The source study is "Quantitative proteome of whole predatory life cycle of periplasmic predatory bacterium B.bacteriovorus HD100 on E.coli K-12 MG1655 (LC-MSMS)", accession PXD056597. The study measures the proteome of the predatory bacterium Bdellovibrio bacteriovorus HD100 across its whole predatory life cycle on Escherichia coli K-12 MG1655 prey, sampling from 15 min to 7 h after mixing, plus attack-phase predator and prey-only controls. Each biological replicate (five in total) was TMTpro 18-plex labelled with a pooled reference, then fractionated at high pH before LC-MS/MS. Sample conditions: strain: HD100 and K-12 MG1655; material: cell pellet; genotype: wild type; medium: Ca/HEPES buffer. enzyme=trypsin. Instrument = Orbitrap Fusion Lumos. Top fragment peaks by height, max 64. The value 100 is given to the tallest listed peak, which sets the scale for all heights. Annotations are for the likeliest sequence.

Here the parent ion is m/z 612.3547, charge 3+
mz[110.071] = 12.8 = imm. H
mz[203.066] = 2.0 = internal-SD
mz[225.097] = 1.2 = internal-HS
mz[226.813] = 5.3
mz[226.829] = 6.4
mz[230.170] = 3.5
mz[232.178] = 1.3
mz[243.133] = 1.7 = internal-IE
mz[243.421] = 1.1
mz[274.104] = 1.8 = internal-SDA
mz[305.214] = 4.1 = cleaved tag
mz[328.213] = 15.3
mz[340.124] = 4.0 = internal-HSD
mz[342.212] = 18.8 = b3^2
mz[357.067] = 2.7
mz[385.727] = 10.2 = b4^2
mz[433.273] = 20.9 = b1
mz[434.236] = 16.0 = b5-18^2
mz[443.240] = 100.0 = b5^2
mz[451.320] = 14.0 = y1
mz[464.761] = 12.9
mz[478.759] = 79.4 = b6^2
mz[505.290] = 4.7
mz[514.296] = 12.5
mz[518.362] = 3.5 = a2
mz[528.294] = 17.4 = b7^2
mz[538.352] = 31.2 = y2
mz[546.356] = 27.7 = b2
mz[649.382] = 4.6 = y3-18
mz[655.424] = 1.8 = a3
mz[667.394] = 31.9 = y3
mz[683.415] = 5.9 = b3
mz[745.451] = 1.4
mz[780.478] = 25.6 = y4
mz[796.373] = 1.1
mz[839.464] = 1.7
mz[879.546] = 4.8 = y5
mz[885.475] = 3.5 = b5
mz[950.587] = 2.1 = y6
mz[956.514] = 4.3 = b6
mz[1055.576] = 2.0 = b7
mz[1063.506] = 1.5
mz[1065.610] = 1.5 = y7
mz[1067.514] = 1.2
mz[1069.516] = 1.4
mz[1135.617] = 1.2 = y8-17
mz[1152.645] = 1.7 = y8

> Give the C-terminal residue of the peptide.
K (lysine).

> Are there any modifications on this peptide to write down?
Yes; a TMTpro tag on the N-terminus and a TMTpro tag on K11.

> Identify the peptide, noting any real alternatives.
{"(tmtpro)-QIHSDAVIESK(tmtpro)": 0.99}

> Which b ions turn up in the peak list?
b1, b2, b3, b4, b5, b6 and b7.